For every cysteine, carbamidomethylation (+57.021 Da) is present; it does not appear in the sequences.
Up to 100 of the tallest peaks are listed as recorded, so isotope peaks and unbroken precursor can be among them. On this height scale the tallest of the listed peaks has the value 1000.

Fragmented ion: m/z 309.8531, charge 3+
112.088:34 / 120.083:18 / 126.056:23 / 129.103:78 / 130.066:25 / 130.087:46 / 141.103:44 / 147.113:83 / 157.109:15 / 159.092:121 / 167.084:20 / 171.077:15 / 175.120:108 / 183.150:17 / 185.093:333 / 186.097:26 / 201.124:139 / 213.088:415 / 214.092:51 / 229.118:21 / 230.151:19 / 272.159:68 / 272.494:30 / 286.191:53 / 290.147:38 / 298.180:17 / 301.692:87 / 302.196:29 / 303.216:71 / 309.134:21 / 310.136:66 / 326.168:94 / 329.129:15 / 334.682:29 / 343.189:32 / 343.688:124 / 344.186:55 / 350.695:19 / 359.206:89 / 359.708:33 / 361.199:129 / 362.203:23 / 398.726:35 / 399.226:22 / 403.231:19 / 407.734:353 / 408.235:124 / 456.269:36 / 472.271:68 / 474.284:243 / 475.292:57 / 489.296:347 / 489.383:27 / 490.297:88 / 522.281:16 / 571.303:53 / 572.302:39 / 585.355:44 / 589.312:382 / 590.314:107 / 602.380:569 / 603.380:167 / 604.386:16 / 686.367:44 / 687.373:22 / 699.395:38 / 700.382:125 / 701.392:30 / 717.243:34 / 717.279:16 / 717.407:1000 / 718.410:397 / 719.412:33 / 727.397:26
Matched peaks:
- y(1), 147.11
- y(2), 303.22
- y(3), 489.30
- y(4), 602.38
- y(4)^2+, 301.69
- y(5), 717.41
- y(5)^2+, 359.21
- y(6)^2+, 407.73
- y(6)^3+, 272.16
- b(3), 326.17
- y(1)-H2O, 129.10
- y(1)-NH3, 130.09
- y(2)-NH3, 286.19
- y(3)-NH3, 472.27
- y(4)-NH3, 585.36
- y(5)-H2O, 699.40
- y(5)-NH3, 700.38
- y(5)-NH3^2+, 350.70
- y(6)-H2O^2+, 398.73
- a(2), 183.15
- a(3), 298.18
- int PD-CO, 185.09
- int DL-CO, 201.12
- int PD, 213.09
- int DL, 229.12
- int WR, 343.19
- int DLWR, 571.30
- immonium R-NH3, 112.09
- immonium W, 159.09
- int PD-CO 13C, 186.10
- int PD 13C, 214.09
- y(6)^3+ 13C, 272.49
- y(4)^2+ 13C, 302.20
- y(5)^2+ 13C, 359.71
- y(6)-H2O^2+ 13C, 399.23
- y(6)^2+ 13C, 408.24
- y(3) 13C, 490.30
- int DLWR 13C, 572.30
- y(4) 13C, 603.38
- y(4) 13C2, 604.39
- y(5) 13C, 718.41
- y(5) 13C2, 719.41
Peptide: LPDLWRK (confidence 99%)
Formula: C44H70N12O10; Precursor mass error: +4.0 ppm; Backbone bonds with an ion: 6 of 6; Protein: Laminin subunit alpha-3 (LAMA3, Q16787); Position in protein: 2346-2352; Observed mass: 926.537 Da

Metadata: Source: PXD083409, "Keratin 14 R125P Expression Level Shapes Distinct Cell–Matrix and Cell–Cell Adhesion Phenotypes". Material from Homo sapiens was analysed. Sample details: material: integrin adhesion complexes from keratinocytes; time: 72 h culture; extract: DTBP-crosslinked integrin adhesion complex isolation, in-gel trypsin digestion. The proteins were cleaved with trypsin. Acquisition was done on Q Exactive HF.